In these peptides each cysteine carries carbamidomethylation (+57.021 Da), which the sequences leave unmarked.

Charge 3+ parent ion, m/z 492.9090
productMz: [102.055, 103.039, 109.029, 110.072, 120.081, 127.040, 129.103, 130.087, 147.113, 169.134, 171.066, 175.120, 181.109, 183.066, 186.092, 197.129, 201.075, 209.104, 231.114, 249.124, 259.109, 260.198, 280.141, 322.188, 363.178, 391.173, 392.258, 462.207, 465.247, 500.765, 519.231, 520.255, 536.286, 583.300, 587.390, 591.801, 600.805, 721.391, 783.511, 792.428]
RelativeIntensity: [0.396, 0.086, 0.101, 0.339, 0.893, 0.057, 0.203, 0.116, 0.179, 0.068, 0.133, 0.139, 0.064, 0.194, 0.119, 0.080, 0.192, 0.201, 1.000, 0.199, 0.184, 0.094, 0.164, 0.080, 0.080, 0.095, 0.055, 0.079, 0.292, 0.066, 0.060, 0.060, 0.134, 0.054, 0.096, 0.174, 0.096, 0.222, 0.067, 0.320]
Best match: EFEAAHAGFEQLK
Certainty: 0.99
PTMs: none; Calculated monoisotopic mass: 1475.7045 Da; Share of listed intensity explained: 60%; Bonds covered: 8 of 12; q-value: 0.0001; Neutral mass: 1475.705 Da
Fragment assignments: 102.055 [a1]; 110.072 [H immonium]; 120.081 [F immonium]; 129.103 [y1-H2O]; 130.087 [y1-NH3]; 147.113 [y1]; 181.109 [AH-CO internal]; 209.104 [AH internal]; 249.124 [a2]; 259.109 [b2-H2O]; 260.198 [y2]; 280.141 [AAH internal]; 465.247 [y8++]; 500.765 [y9++]; 536.286 [y10++]; 591.801 [y11-H2O++]; 600.805 [y11++]; 721.391 [y6]; 792.428 [y7]

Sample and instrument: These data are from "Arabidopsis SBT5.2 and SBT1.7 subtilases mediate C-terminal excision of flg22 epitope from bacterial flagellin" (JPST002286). The sample: organism: Arabidopsis thaliana; strain: Columbia; material: submerged culture medium; genotype: wild type; medium: B5 liquid medium with 1% sucrose; extract: Lys-C/trypsin digest. Digestion was done with trypsin. The mass spectrometer used was Q Exactive, with HCD as the fragmentation method.